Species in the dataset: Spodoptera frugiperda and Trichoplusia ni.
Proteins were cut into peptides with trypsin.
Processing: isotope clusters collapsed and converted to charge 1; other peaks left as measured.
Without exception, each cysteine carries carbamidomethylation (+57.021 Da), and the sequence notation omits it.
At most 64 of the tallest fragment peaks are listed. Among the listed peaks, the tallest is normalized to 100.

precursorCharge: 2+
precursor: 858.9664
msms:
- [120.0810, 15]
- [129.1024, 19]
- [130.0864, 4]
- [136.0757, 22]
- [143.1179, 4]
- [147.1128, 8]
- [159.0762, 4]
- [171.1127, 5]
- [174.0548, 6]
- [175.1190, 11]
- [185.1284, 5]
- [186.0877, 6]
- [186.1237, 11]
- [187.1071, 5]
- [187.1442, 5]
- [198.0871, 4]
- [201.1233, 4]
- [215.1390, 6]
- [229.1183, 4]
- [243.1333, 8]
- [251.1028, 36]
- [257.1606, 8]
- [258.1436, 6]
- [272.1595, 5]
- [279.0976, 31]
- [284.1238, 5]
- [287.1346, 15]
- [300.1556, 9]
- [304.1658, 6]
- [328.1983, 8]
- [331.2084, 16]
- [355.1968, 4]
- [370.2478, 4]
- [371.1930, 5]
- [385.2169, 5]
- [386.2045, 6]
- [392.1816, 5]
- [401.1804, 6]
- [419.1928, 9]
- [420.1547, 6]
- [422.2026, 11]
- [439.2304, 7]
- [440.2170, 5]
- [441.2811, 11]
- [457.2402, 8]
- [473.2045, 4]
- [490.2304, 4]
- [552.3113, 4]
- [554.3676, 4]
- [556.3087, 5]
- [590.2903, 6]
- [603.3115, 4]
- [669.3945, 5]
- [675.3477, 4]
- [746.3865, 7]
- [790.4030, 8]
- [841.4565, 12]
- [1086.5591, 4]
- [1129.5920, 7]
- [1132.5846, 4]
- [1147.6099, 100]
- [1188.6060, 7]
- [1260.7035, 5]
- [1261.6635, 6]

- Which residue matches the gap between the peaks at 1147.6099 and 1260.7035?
  Difference 113.0936, in line with leucine or isoleucine (L/I) (residue mass 113.0841).

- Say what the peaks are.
  1147.61 -> y11; 331.21 -> y3; 120.08 -> Imm-F; 287.13 -> internal-TGQ; 175.12 -> y1; 457.24 -> b5; 790.40 -> y8; 1129.59 -> y11-H2O; 439.23 -> b5-H2O; 590.29 -> y6; 258.14 -> internal-SLG; 272.16 -> b3; 171.11 -> b2; 1260.70 -> y12; 440.22 -> b5-NH3; 552.31 -> b6-H2O; 143.12 -> a2

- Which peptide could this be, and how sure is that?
  1. GLTGQIPFLSLGSDVGR, probability 0.99